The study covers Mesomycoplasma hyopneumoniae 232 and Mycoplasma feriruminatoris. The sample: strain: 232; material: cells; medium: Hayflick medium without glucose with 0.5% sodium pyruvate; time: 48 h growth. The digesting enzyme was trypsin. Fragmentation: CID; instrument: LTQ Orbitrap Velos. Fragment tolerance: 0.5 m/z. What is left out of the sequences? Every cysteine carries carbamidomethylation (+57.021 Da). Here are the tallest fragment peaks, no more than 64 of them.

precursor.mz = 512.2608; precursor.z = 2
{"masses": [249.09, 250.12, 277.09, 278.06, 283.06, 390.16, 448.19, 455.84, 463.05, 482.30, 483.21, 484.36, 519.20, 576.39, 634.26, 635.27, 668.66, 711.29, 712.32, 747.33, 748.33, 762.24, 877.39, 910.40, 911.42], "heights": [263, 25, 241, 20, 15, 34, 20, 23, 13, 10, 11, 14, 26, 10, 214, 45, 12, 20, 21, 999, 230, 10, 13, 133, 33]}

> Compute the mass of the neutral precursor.
The calculation (m/z − 1.00728) × 2 returns 1022.507 Da.

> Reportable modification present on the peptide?
No, there is none to report.

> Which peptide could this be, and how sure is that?
#1 IYLDAWDK (0.99)

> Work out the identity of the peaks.
* 249.09 = a2
* 277.09 = b2
* 390.16 = b3
* 448.19 = y3
* 455.84 = y7++
* 519.20 = y4
* 634.26 = y5
* 635.27 = y5 13C
* 747.33 = y6
* 748.33 = y6 13C
* 877.39 = b7
* 910.40 = y7
* 911.42 = y7 13C

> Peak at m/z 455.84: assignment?
m/z 455.84 is y7++: the last 7 residues (YLDAWDK), charge 2+.